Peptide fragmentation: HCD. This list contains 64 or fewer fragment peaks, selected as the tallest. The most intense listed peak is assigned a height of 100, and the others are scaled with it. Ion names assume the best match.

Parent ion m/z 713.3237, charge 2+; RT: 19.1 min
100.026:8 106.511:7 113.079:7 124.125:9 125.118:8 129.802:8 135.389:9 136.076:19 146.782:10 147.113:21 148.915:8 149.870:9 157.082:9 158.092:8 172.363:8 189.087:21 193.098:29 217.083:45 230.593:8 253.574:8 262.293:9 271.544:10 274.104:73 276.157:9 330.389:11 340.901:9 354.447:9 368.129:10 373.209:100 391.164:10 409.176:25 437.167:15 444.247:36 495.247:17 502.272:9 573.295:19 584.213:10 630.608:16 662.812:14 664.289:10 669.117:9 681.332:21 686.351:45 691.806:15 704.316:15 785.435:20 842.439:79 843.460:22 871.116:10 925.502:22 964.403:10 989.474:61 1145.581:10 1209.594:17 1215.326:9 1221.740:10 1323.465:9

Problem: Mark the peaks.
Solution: 147.113 [y1 +K], 276.157 [y2 +E], 373.209 [y3 +P], 444.247 [y4 +A], 686.351 [y6 +NQ], 842.439 [y8 +GV], 989.474 [y9 +M(+15.99)], 495.247 [y9^2], 217.083 [b2 +TD], 274.104 [b3 +G], 437.167 [b4 +Y], 189.087 [a2], 409.176 [a4], 704.316 [prec-18^2], 368.129 [internal GYM(+15.99)], 136.076 [Imm-Y]

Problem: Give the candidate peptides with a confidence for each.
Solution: TDGYM(+15.99)GVNQAPEK
Confidence: good, 90%

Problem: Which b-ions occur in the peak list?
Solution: b2, b3 and b4.